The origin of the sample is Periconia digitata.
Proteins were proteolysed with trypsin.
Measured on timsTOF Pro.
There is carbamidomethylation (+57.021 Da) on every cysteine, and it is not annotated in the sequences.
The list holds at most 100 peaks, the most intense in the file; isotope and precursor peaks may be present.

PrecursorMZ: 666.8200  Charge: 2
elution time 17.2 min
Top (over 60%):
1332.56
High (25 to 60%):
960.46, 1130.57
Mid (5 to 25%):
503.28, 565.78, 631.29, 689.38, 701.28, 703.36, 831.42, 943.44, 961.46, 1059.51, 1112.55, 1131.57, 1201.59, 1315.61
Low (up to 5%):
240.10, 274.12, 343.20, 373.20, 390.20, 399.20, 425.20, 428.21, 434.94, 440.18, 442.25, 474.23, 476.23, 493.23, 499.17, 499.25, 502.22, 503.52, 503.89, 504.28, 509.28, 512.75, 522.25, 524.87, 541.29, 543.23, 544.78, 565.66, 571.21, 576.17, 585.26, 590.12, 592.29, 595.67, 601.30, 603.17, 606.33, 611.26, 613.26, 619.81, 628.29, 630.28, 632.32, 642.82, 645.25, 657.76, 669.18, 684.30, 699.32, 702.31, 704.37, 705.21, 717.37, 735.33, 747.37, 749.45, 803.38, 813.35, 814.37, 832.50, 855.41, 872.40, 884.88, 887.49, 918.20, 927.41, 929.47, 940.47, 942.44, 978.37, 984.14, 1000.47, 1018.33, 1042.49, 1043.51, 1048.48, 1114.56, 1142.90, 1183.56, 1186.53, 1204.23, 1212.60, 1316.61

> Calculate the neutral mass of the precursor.
Subtract 1.00728 from the m/z and multiply the result by 2: 1331.625 Da.

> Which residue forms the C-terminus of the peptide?
Lysine (K)

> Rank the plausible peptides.
MAAVEQAELGEGK (prob. 0.99)

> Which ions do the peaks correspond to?
390.20 y4, 503.28 y5 +L, 632.32 y6 +E, 703.36 y7 +A, 831.42 y8 +Q, 960.46 y9 +E, 1059.51 y10 +V, 1130.57 y11 +A, 565.78 y11^2, 1201.59 y12 +A, 601.30 y12^2, 274.12 b3 +MAA, 502.22 b5 +VE, 630.28 b6 +Q, 943.44 b9 +AEL, 1000.47 b10 +G, 1186.53 b12 +EG, 942.44 y9-18, 1042.49 y10-17, 1112.55 y11-18, 1183.56 y12-18, 592.29 y12-18^2, 613.26 b6-17, 684.30 b7-17, 813.35 b8-17, 961.46 y9 isotope, 1131.57 y11 isotope

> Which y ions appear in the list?
y4, y5, y6, y7, y8, y9, y10, y11 and y12.

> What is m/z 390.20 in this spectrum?
The peak at m/z 390.20 is y4: the last 4 residues (GEGK), charge 1+.